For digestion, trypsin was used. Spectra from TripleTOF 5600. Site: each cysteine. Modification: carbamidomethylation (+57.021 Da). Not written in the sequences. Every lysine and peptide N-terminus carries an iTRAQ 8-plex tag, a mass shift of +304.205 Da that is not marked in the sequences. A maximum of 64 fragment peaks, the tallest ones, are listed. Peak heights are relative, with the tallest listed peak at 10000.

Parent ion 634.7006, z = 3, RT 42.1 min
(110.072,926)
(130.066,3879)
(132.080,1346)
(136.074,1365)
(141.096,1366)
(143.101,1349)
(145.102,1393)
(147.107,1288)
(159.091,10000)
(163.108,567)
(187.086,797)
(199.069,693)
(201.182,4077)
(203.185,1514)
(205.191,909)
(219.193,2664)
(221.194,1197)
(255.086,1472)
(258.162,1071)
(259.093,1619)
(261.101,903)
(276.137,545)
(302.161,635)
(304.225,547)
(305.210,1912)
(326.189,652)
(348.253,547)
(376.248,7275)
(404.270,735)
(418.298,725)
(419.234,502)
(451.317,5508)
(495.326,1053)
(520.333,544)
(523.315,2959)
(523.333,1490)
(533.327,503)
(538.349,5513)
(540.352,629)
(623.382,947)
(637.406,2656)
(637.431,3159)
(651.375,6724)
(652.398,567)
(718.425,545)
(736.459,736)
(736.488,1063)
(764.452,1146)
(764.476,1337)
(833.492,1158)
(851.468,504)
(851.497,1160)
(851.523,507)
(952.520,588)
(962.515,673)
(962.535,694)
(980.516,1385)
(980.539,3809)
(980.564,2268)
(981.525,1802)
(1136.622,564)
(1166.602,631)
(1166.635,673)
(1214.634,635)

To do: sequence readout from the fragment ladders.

The precursor appears at m/z 634.7006 with charge 3+; its neutral mass is 1901.080 Da.

Series: y; read from: C-terminus; start: water plus a proton (19.018):
y1 451.317: +432.299 = K(+304.21)
y2 538.349: +87.032 = S
y3 637.406: +99.057 = V
y4 736.488: +99.082 = V
From the end of the y ladder to the whole peptide (MH+): 1165.60 = an open gap

b series read N-terminus first; origin at a proton (1.007):
b1 376.248: +375.241 = A with the terminal +304.21
b2 523.315: +147.067 = F
b3 651.375: +128.060 = Q
b4 764.452: +113.077 = L/I
b5 851.497: +87.045 = S
b6 980.539: +129.042 = E
b7 1166.602: +186.063 = W

The matching peptide is AFQLSEWVVSK; 1901.087 Da is its calculated mass. These steps cannot tell L from I.

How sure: 99%
Peak identities:
- 159.091: imm. W
- 305.210: tag ion
- 348.253: a1
- 376.248: b1
- 451.317: y1
- 495.326: a2
- 520.333: y2-18
- 523.315: b2
- 538.349: y2
- 623.382: a3
- 637.406: y3
- 651.375: b3
- 736.459: a4
- 736.488: y4
- 764.452: b4
- 833.492: b5-18
- 851.497: b5
- 962.515: b6-18
- 980.539: b6
- 1166.602: b7